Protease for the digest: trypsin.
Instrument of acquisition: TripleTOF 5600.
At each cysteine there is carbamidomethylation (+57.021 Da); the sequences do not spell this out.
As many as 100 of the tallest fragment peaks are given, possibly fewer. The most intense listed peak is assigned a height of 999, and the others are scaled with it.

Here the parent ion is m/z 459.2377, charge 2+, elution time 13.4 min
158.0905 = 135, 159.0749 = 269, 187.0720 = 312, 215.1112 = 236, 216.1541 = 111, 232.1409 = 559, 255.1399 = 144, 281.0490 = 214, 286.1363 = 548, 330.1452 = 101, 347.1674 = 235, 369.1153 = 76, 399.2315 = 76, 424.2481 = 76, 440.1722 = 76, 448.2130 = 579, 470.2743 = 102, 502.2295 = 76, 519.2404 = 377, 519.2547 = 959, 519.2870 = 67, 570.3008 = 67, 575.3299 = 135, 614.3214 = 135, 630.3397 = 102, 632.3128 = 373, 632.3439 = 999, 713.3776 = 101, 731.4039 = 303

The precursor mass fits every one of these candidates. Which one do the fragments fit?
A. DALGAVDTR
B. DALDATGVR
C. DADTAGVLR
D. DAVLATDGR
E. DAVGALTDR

D; DAVLATDGR.

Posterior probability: 99%
Peak identities:
232.1409	y2
347.1674	y3
448.2130	y4
519.2547	y5
632.3439	y6
731.4039	y7
187.0720	b2
286.1363	b3
399.2315	b4
158.0905	y1-17
215.1112	y2-17
330.1452	y3-17
502.2295	y5-17
614.3214	y6-18
159.0749	a2